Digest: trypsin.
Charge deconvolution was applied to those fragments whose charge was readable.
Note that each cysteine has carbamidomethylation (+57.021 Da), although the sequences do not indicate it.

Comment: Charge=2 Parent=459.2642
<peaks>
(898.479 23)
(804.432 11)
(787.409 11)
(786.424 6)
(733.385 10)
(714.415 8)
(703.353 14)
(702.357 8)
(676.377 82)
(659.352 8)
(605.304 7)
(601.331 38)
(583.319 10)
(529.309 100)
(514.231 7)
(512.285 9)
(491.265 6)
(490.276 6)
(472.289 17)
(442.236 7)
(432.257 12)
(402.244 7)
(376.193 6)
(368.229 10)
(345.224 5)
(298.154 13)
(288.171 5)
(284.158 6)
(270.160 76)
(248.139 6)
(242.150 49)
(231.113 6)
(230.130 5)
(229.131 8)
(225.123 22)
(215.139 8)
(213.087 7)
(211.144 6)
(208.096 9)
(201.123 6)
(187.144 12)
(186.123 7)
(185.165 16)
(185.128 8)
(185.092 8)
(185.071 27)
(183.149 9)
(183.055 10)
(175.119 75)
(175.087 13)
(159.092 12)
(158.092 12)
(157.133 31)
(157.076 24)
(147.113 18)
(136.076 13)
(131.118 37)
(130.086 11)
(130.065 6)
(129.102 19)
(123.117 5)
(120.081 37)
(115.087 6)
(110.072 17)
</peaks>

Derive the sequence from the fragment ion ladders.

The uncharged mass of the precursor at m/z 459.2642 (2+) is 916.514 Da.

y series, read from the C-terminus, beginning at water plus a proton (19.018):
y1 175.119: +156.101 = R
y3 345.224: +170.105 = possibly A + V, or G + L/I (order not shown)
y4 432.257: +87.033 = S
y5 529.309: +97.052 = P
y6 676.377: +147.068 = F
y7 804.432: +128.055 = Q
From the last y ion to the whole peptide (MH+): 113.09 = L/I

Reading, N- to C-terminus: LQFPS[gap 170.105]R (unresolved stretches are given as masses). Each L may be isoleucine.

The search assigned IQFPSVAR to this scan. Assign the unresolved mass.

- VA: calculated 170.106, observed 170.105
Its calculated mass is 916.513 Da, and the precursor gives 916.514.

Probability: 99%
Fragment matches:
m/z 529.309: y5
m/z 676.377: y6
m/z 175.119: y1
m/z 242.150: b2
m/z 120.081: imm. F
m/z 225.123: b2-17
m/z 432.257: y4
m/z 158.092: y1-17
m/z 787.409: y7-17
m/z 804.432: y7
m/z 512.285: y5-17
m/z 229.131: y2-17
m/z 659.352: y6-17
m/z 185.092: int. PS
m/z 786.424: y7-18
m/z 345.224: y3